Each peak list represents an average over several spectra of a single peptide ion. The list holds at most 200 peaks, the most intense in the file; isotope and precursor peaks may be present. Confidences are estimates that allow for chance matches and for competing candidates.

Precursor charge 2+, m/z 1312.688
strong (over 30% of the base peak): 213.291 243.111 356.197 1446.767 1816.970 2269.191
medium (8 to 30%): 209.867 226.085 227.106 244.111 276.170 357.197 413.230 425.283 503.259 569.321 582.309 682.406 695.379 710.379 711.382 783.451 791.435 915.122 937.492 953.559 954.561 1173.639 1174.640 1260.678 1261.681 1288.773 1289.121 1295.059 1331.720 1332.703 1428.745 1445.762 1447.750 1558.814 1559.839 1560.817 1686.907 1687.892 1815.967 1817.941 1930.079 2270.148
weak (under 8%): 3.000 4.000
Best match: NQLPELIEQIN(deam)ASGYGLTLGVHTR (99%)
Modified residues: deamidation on N11; Elemental formula: C115H186N32O38; Share of listed intensity explained: 70%; Protein: Bifunctional protein PutA (putA, P09546); Position in protein: 1032-1055; Stretches of unproven order: N1-Q2, P4-L6, I7-E8, G14-Y15, G16-L17, G20-V21, T23-R24
Peak assignments: b2-NH3 = 226.085; internal PE = 227.106; b2 = 243.111; b2 13C = 244.111; y2 = 276.170; b3 = 356.197; b3 13C = 357.197; y3 = 413.230; y5 = 569.321; y6 = 682.406; b6 = 695.379; internal PELIEQ = 710.379; internal PELIEQ 13C = 711.382; y7 = 783.451; b7-NH3 = 791.435; b8 = 937.492; y9 = 953.559; y9 13C = 954.561; y11 = 1173.639; y11 13C = 1174.640; y12 = 1260.678; y12 13C = 1261.681; y13 = 1331.720; y13 13C = 1332.703; y14-H2O = 1428.745; y14 = 1446.767; y14 13C = 1447.750; y15 = 1559.839; y15 13C = 1560.817; y16 = 1687.892; y21 = 2269.191

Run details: Sample source (organism): Escherichia coli. Fragmentation used: HCD.